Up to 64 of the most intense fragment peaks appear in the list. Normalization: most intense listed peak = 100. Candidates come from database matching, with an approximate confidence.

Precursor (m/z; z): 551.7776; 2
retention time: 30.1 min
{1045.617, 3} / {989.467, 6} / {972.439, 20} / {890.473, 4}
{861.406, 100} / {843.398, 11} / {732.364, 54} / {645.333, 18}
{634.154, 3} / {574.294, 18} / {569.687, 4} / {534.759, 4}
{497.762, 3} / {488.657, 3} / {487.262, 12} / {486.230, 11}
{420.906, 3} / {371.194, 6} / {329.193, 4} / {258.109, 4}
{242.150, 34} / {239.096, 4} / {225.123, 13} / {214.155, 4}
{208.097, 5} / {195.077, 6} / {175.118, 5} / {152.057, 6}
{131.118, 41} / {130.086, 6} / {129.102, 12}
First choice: LQESASGTGPR (prob. 0.99)
Matched intensity: 75% | Backbone bonds with an ion: 8 of 10 | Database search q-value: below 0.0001 | Protein match: Lymphoid enhancer-binding factor 1 (LEF1, Q9UJU2) | Species: Homo sapiens | Measured neutral mass: 1101.541 Da | Order taken from the database: G7-T8, G9-P10
What each peak is:
- 175.118: y(1)
- 329.193: y(3)
- 487.262: y(5)
- 574.294: y(6)
- 645.333: y(7)
- 732.364: y(8)
- 861.406: y(9)
- 989.467: y(10)
- 242.150: b(2)
- 371.194: b(3)
- 843.398: y(9)-H2O
- 972.439: y(10)-NH3
- 486.230: y(10)-H2O++
- 225.123: b(2)-NH3
- 214.155: a(2)
- 258.109: QE internal

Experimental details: The sample is from Homo sapiens. Conditions of this sample: strain: MDA-MB-231; material: cell lysate; extract: RNA pull-down with biotinylated antisense probe, on-bead tryptic digest. Digest: trypsin. Note that the data were acquired on Orbitrap Exploris 480 with HCD fragmentation.